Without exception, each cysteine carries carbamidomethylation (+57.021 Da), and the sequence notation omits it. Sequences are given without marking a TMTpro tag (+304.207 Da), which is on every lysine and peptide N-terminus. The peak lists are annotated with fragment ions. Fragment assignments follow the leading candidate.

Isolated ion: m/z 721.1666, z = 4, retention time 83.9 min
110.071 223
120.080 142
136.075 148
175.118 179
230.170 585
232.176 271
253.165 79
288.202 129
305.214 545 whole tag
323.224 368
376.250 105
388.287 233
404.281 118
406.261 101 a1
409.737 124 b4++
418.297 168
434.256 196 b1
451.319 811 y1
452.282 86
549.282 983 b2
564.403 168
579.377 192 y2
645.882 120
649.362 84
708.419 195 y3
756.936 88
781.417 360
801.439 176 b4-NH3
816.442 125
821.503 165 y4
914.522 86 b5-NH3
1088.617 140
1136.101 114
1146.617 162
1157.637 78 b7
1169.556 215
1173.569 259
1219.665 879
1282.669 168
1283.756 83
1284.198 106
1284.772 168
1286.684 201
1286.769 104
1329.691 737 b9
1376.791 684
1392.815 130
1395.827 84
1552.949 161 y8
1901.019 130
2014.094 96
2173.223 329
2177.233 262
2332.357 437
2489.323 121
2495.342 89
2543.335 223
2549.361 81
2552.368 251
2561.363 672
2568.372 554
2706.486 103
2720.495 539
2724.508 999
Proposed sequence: EDLRLPEGDLGKEIEQK
Confidence: secure
Modifications: only the fixed ones | Chemical formula: C108[13C]21H216N26[15N]6O40 | Calculated monoisotopic mass: 2880.6378 Da | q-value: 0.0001 | Taxon: Mus musculus | Measured neutral mass: 2880.637 Da | Order not fixed by the main ion series: L3-R4, L5-E7, G8-D9, L10-E13

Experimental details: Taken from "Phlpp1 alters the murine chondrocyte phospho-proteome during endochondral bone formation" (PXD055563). In terms of species, the sample is from Mus musculus. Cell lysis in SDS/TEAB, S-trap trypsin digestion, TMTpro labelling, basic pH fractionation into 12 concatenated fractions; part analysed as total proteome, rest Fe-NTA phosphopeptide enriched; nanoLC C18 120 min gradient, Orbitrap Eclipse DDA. Sample conditions: material: chondrocytes; extract: total protein (unenriched); fraction: 11. The protein sample was treated with trypsin for digestion.